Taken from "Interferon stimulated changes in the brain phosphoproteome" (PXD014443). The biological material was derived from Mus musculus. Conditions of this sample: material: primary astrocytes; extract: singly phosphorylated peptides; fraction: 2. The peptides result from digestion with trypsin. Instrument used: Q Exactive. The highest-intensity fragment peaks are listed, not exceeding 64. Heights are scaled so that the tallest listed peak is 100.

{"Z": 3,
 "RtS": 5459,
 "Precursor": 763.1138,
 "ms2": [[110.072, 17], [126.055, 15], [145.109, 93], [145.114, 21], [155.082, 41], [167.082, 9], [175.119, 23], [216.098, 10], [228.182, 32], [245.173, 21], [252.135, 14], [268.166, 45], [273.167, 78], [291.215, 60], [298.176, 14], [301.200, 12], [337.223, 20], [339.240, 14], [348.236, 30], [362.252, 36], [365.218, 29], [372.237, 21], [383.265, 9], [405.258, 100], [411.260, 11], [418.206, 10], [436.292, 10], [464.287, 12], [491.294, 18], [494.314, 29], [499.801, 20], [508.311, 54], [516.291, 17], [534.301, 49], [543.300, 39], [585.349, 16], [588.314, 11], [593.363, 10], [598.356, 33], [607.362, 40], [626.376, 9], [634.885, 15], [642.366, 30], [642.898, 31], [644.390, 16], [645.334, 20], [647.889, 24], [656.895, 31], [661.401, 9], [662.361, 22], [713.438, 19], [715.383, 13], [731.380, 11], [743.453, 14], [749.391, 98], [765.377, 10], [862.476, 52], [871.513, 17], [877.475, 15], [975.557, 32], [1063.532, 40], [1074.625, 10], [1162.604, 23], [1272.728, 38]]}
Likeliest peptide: (itraq4)-QVGNVTK(itraq4)PTVIISQEGGK(itraq4)
Match probability: 0.99
Calculated mass: 2286.3273 Da
Bonds covered: 14 of 17
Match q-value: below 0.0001
Protein: Fatty acid-binding protein, brain (Fabp7, P51880)
Protein positions: 32-49
Observed mass: 2286.320 Da
Residues the ladder does not order: G3-N4, T6-K7, P8-T9
Peak labels: y3 at 405.258, y6 at 749.391, whole tag at 145.109, b1 at 273.167, y1 at 291.215, b7++ at 508.311, y7 at 862.476, y4 at 534.301, b9++ at 607.362, b4 at 543.300, y11 at 1272.728, b9-H2O++ at 598.356, y8 at 975.557, b10++ at 656.895, y2 at 348.236, b5 at 642.366, b10-H2O++ at 647.889, y5 at 662.361, b2 at 372.237, a1 at 245.173, y5-NH3 at 645.334, b7-NH3++ at 499.801, b11++ at 713.438, y4-H2O at 516.291, int(PTV) at 298.176, y6-H2O at 731.380, int(PTVI) at 411.260, int(SQ) at 216.098, y9 at 1074.625